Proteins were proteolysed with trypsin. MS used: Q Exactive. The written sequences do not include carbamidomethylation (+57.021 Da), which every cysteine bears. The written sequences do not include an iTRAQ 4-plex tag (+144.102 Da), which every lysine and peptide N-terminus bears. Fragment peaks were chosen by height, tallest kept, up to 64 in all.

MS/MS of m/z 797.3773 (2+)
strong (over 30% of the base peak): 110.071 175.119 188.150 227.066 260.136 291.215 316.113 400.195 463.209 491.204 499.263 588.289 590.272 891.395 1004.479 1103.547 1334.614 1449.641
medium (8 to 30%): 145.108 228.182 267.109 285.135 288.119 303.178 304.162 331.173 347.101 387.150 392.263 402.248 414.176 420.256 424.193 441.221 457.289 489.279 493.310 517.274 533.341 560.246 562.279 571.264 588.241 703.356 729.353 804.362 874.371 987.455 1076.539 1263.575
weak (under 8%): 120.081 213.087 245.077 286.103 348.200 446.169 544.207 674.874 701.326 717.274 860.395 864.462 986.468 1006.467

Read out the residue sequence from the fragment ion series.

With a charge of 2+, the precursor at m/z 797.3773 amounts to 1592.740 Da as a neutral molecule.

The y series is read from the C-terminus and starts from water plus a proton (19.018):
y1 175.119: +156.101 = R
y2 304.162: +129.043 = E
y3 441.221: +137.059 = H
y4 588.289: +147.068 = F
y6 804.362: +216.073 = tentatively D + T, or E + S, order unknown
y7 891.395: +87.033 = S
y8 1004.479: +113.084 = L/I
y9 1103.547: +99.068 = V
y10 1263.575: +160.028 = C(+57.02)
y11 1334.614: +71.039 = A
From the final y ion to the full peptide (MH+): 259.13 = D with the terminal +144.10

Here is the b series, read from the N-terminus and starting from a proton (1.007):
b1 260.136: +259.129 = D with the terminal +144.10
b2 331.173: +71.037 = A
b3 491.204: +160.031 = C(+57.02)
b4 590.272: +99.068 = V
b5 703.356: +113.084 = L/I
b? 1006.467: +303.111 = an unresolved gap

Reading, N- to C-terminus: DACVLS<gap 216.073>FHER (unresolved stretches are given as masses). L = Leu or Ile.

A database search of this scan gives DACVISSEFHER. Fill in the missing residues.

216.073 = SE (calculated 216.075)
Peptide mass: 1592.737 Da (calculated).

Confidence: 0.99
Assigned peaks:
imm. H	110.071
imm. F	120.081
cleaved tag	145.108
y(1)	175.119
b(1)	260.136
int(HE)	267.109
int(FH)	285.135
a(2)	303.178
y(2)	304.162
b(2)	331.173
int(EFH)	414.176
y(3)-NH3	424.193
y(3)	441.221
a(3)	463.209
b(3)	491.204
a(4)	562.279
y(4)-NH3	571.264
y(4)	588.289
b(4)	590.272
b(5)	703.356
y(6)	804.362
y(7)-NH3	874.371
y(7)	891.395
y(8)-H2O	986.468
y(8)-NH3	987.455
y(8)	1004.479
b(8)	1006.467
y(9)	1103.547
y(10)	1263.575
y(11)	1334.614